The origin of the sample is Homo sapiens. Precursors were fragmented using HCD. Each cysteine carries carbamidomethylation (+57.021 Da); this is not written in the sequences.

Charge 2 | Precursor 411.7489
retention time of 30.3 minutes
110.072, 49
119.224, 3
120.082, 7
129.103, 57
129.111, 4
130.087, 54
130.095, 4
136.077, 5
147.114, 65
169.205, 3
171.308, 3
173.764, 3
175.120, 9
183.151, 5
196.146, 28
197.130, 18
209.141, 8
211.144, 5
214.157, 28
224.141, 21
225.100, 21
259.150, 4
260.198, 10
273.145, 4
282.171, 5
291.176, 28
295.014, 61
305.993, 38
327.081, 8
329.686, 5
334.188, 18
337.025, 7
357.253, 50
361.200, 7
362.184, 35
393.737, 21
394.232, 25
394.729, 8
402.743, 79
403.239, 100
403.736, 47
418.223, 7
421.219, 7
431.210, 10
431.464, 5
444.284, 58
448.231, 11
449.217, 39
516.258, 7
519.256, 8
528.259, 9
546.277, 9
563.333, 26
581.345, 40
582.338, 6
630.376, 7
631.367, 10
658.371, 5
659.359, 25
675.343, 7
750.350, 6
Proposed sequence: QLHSPLK (0.99)
Modified residues: none
Chemical formula: C37H63N11O10
Calculated mass: 821.4759 Da
Precursor error: +8.9 ppm
Protein match: Protein FAM209A (FAM209A, Q5JX71)
Protein positions: 94-100
Taxon: Homo sapiens
Assigned peaks:
110.072, 49 = imm. H
119.224, 3 = ?
120.082, 7 = ?
129.103, 57 = y1-H2O
129.111, 4 = ?
130.087, 54 = y1-NH3
130.095, 4 = ?
136.077, 5 = ?
147.114, 65 = y1
169.205, 3 = ?
171.308, 3 = ?
173.764, 3 = ?
175.120, 9 = ?
183.151, 5 = internal-PL-CO
196.146, 28 = ?
197.130, 18 = ?
209.141, 8 = ?
211.144, 5 = internal-PL
214.157, 28 = a2
224.141, 21 = b2-H2O
225.100, 21 = internal-HS
259.150, 4 = ?
260.198, 10 = y2
273.145, 4 = b5-H2O++
282.171, 5 = y5-H2O++
291.176, 28 = y5++
295.014, 61 = ?
305.993, 38 = ?
327.081, 8 = ?
329.686, 5 = b6-H2O++
334.188, 18 = ?
337.025, 7 = ?
357.253, 50 = y3
361.200, 7 = b3-H2O
362.184, 35 = b3-NH3
393.737, 21 = ?
394.232, 25 = ?
394.729, 8 = ?
402.743, 79 = p-H2O++
403.239, 100 = p-NH3++
403.736, 47 = ?
418.223, 7 = ?
421.219, 7 = ?
431.210, 10 = ?
431.464, 5 = ?
444.284, 58 = y4
448.231, 11 = b4-H2O
449.217, 39 = b4-NH3
516.258, 7 = ?
519.256, 8 = ?
528.259, 9 = ?
546.277, 9 = ?
563.333, 26 = y5-H2O
581.345, 40 = y5
582.338, 6 = ?
630.376, 7 = ?
631.367, 10 = ?
658.371, 5 = b6-H2O
659.359, 25 = b6-NH3
675.343, 7 = ?
750.350, 6 = ?